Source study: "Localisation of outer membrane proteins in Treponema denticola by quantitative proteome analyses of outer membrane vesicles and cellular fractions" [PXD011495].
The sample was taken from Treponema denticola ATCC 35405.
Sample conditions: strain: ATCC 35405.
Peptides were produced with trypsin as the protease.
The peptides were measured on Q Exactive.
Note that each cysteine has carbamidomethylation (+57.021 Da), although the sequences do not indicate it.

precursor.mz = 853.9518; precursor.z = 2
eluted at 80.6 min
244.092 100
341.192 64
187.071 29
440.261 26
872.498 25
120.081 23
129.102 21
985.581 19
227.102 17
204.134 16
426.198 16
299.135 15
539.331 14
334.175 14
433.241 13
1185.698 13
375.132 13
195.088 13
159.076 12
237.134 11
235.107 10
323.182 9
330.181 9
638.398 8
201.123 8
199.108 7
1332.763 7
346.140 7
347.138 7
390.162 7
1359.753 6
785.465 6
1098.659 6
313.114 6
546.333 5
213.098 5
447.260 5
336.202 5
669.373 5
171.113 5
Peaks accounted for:
120.081,immonium F
129.102,y1-H2O
159.076,a2
187.071,b2
195.088,internal HG
201.123,internal SL
204.134,y2
235.107,internal FS
237.134,internal VH
244.092,b3
323.182,y3-H2O
334.175,internal SFV
336.202,internal VVH
341.192,y3
347.138,a4
375.132,b4
433.241,internal SFVV
440.261,y4
447.260,internal ISFV
539.331,y5
638.398,y6
785.465,y7
872.498,y8
985.581,y9
1098.659,y10
1185.698,y11
1332.763,y12
Candidate sequences:
  DAGMFSLISFVVVHGK [99%]
Chemical formula: C79H123N19O21S | Mass error: +1.7 ppm | Protein's organism: Treponema denticola | Neutral mass: 1705.889 Da | Residues the ladder does not order: D1-A2, G15-K16